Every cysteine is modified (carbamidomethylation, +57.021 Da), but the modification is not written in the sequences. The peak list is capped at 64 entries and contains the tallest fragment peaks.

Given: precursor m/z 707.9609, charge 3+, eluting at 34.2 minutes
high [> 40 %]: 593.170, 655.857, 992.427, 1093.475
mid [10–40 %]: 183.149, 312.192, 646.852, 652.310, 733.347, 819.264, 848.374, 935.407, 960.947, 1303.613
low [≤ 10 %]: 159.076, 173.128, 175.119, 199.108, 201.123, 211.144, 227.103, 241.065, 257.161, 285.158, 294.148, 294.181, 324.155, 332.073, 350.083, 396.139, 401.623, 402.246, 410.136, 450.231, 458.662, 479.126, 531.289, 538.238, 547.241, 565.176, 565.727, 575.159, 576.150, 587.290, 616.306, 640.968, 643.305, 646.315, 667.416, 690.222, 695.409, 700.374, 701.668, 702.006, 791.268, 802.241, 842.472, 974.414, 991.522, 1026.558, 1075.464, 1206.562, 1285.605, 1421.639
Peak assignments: 159.076: internal TG, 175.119: y1, 183.149: internal PI-28, 199.108: internal PE-28, 211.144: internal PI, 227.103: internal PE, 294.181: internal PIT-18, 312.192: internal PIT, 324.155: internal PEP, 332.073: b2-18, 350.083: b2, 402.246: y3, 479.126: b3, 531.289: y4, 538.238: y10-18(2+), 547.241: y10(2+), 565.176: a4, 575.159: b4-18, 593.170: b4, 643.305: y12-18(2+), 646.315: y5, 652.310: y12(2+), 690.222: b5, 733.347: y6, 791.268: a6, 802.241: b6-17, 819.264: b6, 848.374: y7, 935.407: y8, 974.414: y9-18, 992.427: y9, 1075.464: y10-18, 1093.475: y10, 1206.562: y11, 1285.605: y12-18, 1303.613: y12
Ranked matches:
1) [Acetyl]-CM[Oxidation]ENPEPITGSDSDENLR (90%)
Mods: acetylation on the N-terminus and oxidation on M2
Monoisotopic mass: 2120.8627 Da
Bonds covered: 15 of 17
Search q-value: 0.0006
From protein: Condensin complex subunit dpy-26 (dpy-26, G5EGE9)
Organism: Caenorhabditis elegans
Order not shown by the fragments: C1-M2, N16-L17

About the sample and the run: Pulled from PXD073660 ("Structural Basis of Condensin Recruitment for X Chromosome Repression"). Sample source (organism): Caenorhabditis elegans. Recombinant proteins cross-linked with 0.5 mM BS3, cross-linked bands excised from SDS-PAGE, in-gel trypsin digest; Vanquish Neo with 50 cm µPAC Neo column, 60 min gradient; Orbitrap Ascend DDA, stepped HCD. The sample: treatment: BS3 cross-linking; dose: 0.5 mM BS3; extract: in-gel trypsin digest of cross-linked bands. Digestion was done with trypsin. MS/MS acquired on Orbitrap Ascend.